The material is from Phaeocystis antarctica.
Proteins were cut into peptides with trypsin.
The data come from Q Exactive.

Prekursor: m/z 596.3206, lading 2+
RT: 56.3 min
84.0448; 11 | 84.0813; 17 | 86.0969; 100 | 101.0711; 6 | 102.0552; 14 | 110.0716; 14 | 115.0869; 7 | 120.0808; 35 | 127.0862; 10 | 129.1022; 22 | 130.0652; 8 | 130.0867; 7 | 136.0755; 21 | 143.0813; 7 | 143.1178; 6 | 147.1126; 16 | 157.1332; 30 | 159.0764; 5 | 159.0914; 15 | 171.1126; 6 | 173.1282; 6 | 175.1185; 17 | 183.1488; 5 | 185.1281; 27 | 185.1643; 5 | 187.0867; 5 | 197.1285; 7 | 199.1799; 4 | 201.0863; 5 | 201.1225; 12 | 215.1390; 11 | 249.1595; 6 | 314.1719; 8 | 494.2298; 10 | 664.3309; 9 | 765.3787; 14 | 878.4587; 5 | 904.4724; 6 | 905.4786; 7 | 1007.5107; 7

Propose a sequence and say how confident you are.
LAELTGLSMEK
Conf.: near certain, 99%

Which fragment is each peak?
y1 at 147.1126, y4 at 494.2298, y6 at 664.3309, y7 at 765.3787, y8 at 878.4587, y9 at 1007.5107, b2 at 185.1281, b3 at 314.1719, y1-H2O at 129.1022, y1-NH3 at 130.0867, a2 at 157.1332, internal-GL-CO at 143.1178, internal-TG at 159.0764, internal-GL at 171.1126, internal-LS-CO at 173.1282, internal-LT-H2O at 197.1285, internal-AE at 201.0863, internal-LS at 201.1225, internal-LT at 215.1390, E-H2O immonium at 84.0448, K-NH3 immonium at 84.0813, L/I immonium at 86.0969, E immonium at 102.0552

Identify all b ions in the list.
b2 and b3.